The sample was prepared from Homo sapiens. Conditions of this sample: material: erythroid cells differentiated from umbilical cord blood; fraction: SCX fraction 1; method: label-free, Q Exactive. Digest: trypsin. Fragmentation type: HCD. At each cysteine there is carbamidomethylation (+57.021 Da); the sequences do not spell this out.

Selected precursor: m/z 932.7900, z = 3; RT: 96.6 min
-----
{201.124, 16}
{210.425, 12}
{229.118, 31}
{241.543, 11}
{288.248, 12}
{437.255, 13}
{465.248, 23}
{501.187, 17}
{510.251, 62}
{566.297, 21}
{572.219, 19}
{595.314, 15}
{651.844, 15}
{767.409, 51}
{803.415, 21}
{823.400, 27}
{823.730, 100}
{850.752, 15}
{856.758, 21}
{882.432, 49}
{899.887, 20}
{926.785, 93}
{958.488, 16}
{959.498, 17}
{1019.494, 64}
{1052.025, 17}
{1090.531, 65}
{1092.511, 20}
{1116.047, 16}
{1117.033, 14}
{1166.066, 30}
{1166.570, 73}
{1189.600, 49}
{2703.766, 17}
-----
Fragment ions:
- y7, 767.409
- y8, 882.432
- y9, 1019.494
- y9²⁺, 510.251
- y10, 1090.531
- y11, 1189.600
- y12²⁺, 651.844
- y17²⁺, 958.488
- y21²⁺, 1166.066
- y22³⁺, 823.400
- b2, 229.118
- b4, 465.248
- b5, 566.297
- a2, 201.124
- a4, 437.255
- p-NH3³⁺, 926.785
- y22³⁺ M+1, 823.730
- y21²⁺ M+1, 1166.570
Putative IDs:
* DLVHTEGQLQNEEIVAHDGSATYLR picked at isotope +1 (45%)
* DLVHTEGQ[Deamidated]LQNEEIVAHDGSATYLR (35%)
* DLVHTEGQLQN[Deamidated]EEIVAHDGSATYLR (5%)
Protein match: Intraflagellar transport protein 25 homolog (IFT25, Q9Y547)
Residues: 92-116